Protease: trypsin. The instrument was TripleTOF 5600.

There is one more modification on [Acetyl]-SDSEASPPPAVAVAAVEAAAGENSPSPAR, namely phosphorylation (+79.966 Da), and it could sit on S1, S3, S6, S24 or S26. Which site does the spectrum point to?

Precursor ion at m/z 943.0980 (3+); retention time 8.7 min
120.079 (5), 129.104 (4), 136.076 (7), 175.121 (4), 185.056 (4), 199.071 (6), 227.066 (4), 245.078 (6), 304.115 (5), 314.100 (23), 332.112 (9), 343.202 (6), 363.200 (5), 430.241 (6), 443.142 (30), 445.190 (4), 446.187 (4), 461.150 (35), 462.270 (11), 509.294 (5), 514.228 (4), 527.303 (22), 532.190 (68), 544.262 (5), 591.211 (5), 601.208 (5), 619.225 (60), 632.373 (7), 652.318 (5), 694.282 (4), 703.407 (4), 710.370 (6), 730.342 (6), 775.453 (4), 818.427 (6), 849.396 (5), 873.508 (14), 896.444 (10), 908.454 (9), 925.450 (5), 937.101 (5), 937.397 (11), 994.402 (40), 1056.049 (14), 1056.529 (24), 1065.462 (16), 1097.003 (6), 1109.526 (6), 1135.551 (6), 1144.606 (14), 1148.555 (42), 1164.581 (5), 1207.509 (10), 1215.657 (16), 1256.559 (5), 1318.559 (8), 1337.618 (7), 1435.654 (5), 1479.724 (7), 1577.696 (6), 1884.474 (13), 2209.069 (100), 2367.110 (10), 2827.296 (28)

y4 at 430.241 and y5 at 527.303: consistent with S24, not with S26. The assignment to S24 agrees with b6 at 619.225, y9 at 994.402 and y23 at 2209.069, while the assignment to S6 does not. S24 fits b5 at 532.190, b6 at 619.225 and y23 at 2209.069; the alternative, S3, fails to. The answer is S24, corresponding to [Acetyl]-SDSEASPPPAVAVAAVEAAAGENS[Phospho]PSPAR.

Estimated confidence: 0.99
Annotated peaks: 175.121 -> y1 | 430.241 -> y4 | 527.303 -> y5 | 694.282 -> y6 | 994.402 -> y9 | 1207.509 -> y12 | 1577.696 -> y16 | 1056.529 -> y22++ | 2209.069 -> y23 | 1148.555 -> y24++ | 2367.110 -> y25 | 245.078 -> b2 | 332.112 -> b3 | 461.150 -> b4 | 532.190 -> b5 | 619.225 -> b6 | 710.370 -> y7-H3PO4 | 1109.526 -> y12-H3PO4 | 1318.559 -> y13-H2O | 1337.618 -> y14-H3PO4 | 1479.724 -> y16-H3PO4 | 1056.049 -> y23-H3PO4++ | 227.066 -> b2-H2O | 314.100 -> b3-H2O | 443.142 -> b4-H2O | 601.208 -> b6-H2O | 304.115 -> a3 | 937.101 -> parent-H2O+++ | 2827.296 -> parent | 462.270 -> int PPPAV